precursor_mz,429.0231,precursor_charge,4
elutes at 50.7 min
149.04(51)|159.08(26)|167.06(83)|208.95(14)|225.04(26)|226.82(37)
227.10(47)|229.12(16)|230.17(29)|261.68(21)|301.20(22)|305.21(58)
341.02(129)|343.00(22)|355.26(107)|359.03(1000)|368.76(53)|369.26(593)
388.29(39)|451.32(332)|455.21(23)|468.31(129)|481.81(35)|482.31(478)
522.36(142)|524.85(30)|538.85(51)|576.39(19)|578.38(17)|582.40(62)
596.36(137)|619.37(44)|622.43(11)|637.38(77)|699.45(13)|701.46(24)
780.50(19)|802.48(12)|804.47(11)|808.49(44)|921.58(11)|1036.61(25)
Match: (+304.21)-K(+304.21)PELDAK(+304.21)
Posterior probability: 0.99
Competing matches: nothing close
Modifications: a TMTpro tag on the N-terminus, a TMTpro tag on K1 and a TMTpro tag on K7; Formula: C59[13C]21H136N12[15N]6O21; Theoretical neutral mass: 1712.0654 Da; Mass error: -1.2 ppm; Intensity explained: 49%; Bonds covered: 5 of 6; Neutral mass: 1712.063 Da
Identified fragments:
m/z 227.10: internal PE
m/z 229.12: internal LD
m/z 261.68: y2++
m/z 305.21: cleaved tag
m/z 369.26: b1++
m/z 451.32: y1+
m/z 455.21: internal PELD
m/z 482.31: b3++
m/z 522.36: y2+
m/z 538.85: b4++
m/z 596.36: b5++
m/z 619.37: y3-H2O+
m/z 637.38: y3+

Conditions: Digestion of the proteins employed trypsin. These spectra were measured on Orbitrap Fusion Lumos.